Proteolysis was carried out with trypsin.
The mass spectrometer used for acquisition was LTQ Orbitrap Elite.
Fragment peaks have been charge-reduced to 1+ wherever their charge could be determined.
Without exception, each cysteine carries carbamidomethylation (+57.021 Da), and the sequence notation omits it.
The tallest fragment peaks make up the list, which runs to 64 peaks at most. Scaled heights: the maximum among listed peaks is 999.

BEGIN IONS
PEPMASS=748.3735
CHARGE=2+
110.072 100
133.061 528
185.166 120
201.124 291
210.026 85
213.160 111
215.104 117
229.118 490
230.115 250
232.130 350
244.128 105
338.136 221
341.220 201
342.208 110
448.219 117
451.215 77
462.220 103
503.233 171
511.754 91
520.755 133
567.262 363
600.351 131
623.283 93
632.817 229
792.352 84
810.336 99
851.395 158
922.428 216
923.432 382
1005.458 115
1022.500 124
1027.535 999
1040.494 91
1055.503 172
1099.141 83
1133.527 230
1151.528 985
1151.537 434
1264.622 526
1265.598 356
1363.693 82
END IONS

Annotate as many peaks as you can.
y1 = 133.061 | y2 = 232.130 | b2 = 229.118 | b3 = 342.208 | b8 = 851.395 | b9 = 922.428 | b11 = 1151.537 | b12 = 1264.622 | b12(2+) = 632.817 | b13 = 1363.693 | y2-NH3 = 215.104 | y10-NH3 = 1022.500 | y10-NH3(2+) = 511.754 | b10-H2O = 1005.458 | b10-H2O(2+) = 503.233 | b11-H2O = 1133.527 | b11-H2O(2+) = 567.262 | a2 = 201.124 | internal LV-CO = 185.166 | internal LV = 213.160 | internal TQ = 230.115 | internal AAT = 244.128 | internal QLV = 341.220 | immonium H = 110.072

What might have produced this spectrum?
DLIDEGHAATQLVN, probability 99%

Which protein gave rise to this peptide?
Replication factor C subunit 4 (RFC4, P35249), residues 295 to 308.

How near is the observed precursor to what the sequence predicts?
theoretical_mz=748.3730; error=+0.7 ppm.

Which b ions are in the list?
b2, b3, b8, b9, b11, b12 and b13.

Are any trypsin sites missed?
There are none.